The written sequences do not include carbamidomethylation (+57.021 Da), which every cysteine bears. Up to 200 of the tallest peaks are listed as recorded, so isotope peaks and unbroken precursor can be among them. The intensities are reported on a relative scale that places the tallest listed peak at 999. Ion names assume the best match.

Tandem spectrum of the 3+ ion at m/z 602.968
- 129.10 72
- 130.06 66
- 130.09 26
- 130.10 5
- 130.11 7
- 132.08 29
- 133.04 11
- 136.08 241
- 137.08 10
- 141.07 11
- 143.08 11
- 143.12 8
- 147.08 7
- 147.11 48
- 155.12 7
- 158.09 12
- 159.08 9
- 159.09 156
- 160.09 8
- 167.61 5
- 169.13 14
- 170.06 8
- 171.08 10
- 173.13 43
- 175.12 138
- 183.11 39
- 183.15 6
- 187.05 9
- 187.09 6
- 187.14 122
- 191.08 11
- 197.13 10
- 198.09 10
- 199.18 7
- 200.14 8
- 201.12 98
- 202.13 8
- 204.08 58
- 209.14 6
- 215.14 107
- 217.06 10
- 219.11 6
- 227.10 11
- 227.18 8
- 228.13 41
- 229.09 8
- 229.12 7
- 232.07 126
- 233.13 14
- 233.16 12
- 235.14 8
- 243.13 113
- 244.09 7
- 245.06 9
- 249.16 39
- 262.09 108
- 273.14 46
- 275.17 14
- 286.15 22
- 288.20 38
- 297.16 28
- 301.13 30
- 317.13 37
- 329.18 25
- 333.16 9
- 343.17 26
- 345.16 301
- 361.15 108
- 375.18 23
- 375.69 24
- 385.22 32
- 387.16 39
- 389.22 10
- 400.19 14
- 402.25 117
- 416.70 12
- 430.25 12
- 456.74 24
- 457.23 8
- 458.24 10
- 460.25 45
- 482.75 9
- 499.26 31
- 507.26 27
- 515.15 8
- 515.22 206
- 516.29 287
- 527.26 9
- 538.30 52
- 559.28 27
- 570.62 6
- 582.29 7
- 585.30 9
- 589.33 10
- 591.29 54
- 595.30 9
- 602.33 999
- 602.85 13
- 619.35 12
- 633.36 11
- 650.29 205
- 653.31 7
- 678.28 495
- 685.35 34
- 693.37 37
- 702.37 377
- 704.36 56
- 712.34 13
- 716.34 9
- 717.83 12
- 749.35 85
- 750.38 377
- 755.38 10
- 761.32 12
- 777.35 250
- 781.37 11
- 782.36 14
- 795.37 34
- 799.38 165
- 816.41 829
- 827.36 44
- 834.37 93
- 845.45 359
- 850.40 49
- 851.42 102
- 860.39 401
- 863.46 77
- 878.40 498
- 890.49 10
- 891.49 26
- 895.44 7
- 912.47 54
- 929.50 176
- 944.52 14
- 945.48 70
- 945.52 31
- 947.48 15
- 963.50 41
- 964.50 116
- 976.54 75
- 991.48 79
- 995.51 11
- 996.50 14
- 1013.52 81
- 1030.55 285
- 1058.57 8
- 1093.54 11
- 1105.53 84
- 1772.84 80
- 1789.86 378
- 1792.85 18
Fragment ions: 816.41 y6 | 878.40 b7 | 678.28 b5 | 860.39 b7-18 | 702.37 y5 | 516.29 y4 | 1030.55 y8 | 777.35 b6 | 136.08 Imm-Y | 515.22 b4 | 650.29 a5 | 929.50 y7 | 799.38 y6-17 | 159.09 Imm-W | 175.12 y1 | 187.14 internal TI-28 | 402.25 y3 | 215.14 internal TI | 201.12 internal VT | 749.35 a6 | 1105.53 b9 | 1013.52 y8-17 | 991.48 b8 | 912.47 y7-17 | 850.40 a7 | 273.14 internal NW-28 | 173.13 internal VT-28 | 228.13 internal IN | 183.11 internal VT-18 | 387.16 b3 | 288.20 y2 | 385.22 y3-17 | 499.26 y4-17 | 301.13 internal NW | 507.26 y8-17^2 | 343.17 y5-17^2 | 329.18 internal TIN | 456.74 y7-17^2 | 400.19 y6-17^2 | 158.09 y1-17 | 137.08 Imm-Y iso1 | 197.13 internal TI-18 | 200.14 internal IN-28 | 202.13 internal VT iso1 | 229.09 internal NN | 160.09 Imm-W iso1 | 244.09 internal DQ
First choice: DRDQYVTINWNNIR
Reliability: firm, 99%
Calculated monoisotopic mass: 1805.8809 Da
Matched intensity: 55%
Bond coverage: 11 of 13
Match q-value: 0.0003
Protein: Metalloendopeptidase (NEMVEDRAFT_v1g7293, A7T4M8)
Taxon: Nematostella vectensis
Order not shown by the fragments: D1-D3

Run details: The origin of the sample is Nematostella vectensis. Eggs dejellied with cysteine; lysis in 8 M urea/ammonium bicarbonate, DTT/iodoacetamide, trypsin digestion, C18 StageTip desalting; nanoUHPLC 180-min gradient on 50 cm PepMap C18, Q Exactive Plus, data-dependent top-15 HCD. Protein digestion was performed with trypsin. Multiply charged fragments may be listed at their singly charged m/z, since the data were charge-deconvoluted.